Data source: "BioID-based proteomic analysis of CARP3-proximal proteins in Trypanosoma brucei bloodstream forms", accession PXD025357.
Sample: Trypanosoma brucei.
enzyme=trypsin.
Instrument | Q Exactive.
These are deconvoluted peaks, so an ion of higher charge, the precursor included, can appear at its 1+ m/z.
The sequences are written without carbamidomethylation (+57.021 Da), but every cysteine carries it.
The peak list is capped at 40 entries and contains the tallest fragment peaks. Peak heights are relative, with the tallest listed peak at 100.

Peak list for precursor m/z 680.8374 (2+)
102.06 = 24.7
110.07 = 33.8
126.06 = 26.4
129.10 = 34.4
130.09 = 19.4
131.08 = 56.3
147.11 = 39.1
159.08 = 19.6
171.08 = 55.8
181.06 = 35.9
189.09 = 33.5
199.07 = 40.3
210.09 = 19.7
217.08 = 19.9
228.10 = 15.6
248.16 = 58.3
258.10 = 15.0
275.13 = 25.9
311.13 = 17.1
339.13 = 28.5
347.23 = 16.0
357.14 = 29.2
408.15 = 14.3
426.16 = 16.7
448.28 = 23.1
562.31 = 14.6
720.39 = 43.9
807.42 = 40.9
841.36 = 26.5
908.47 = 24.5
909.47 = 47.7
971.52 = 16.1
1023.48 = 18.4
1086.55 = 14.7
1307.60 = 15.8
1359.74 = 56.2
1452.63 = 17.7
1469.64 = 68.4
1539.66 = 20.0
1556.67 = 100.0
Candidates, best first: {"HHTYSTNPYIK": 0.90}
Molecular formula: C62H89N17O18
Calculated mass: 1359.6571 Da
Matched intensity: 16%
Bonds covered: 3 of 10
Organism: Trypanosoma brucei
Neutral mass: 1359.660 Da
Fragment matches: {"imm H": 110.07, "y1-H2O": 129.10, "y1-NH3": 130.09, "y1": 147.11, "b2": 275.13, "b7": 841.36, "y9": 1086.55}